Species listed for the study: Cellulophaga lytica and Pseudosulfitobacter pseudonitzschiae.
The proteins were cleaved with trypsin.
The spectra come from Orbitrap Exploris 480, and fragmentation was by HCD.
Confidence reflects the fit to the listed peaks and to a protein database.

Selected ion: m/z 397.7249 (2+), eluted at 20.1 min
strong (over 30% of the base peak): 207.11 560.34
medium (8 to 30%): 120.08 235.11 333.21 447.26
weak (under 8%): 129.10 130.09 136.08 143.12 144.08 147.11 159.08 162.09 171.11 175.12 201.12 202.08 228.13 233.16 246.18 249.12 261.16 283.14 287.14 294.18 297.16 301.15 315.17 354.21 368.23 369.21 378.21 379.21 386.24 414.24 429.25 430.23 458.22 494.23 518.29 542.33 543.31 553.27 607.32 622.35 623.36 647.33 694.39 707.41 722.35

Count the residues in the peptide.
The peptide is 7 residues long.

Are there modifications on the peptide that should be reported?
No.

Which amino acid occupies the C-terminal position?
Residue: lysine (K).

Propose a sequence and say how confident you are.
#1 SFINSVK 99%

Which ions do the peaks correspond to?
120.08: immonium F
129.10: y_1-H2O
130.09: y_1-NH3
147.11: y_1
202.08: internal NS
207.11: a_2
228.13: internal IN
233.16: internal FI-CO
235.11: b_2
246.18: y_2
261.16: internal FI
283.14: internal NSV-H2O
297.16: internal INS-H2O
301.15: internal NSV
315.17: internal INS
333.21: y_3
354.21: y_6(2+)
414.24: internal INSV
429.25: y_4-H2O
430.23: y_4-NH3
447.26: y_4
542.33: y_5-H2O
543.31: y_5-NH3
560.34: y_5
707.41: y_6

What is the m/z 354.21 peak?
The peak at m/z 354.21 is the ion y_6(2+), which here means the last 6 residues (FINSVK), charge 2+.

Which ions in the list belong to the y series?
y1, y2, y3, y4, y5 and y6.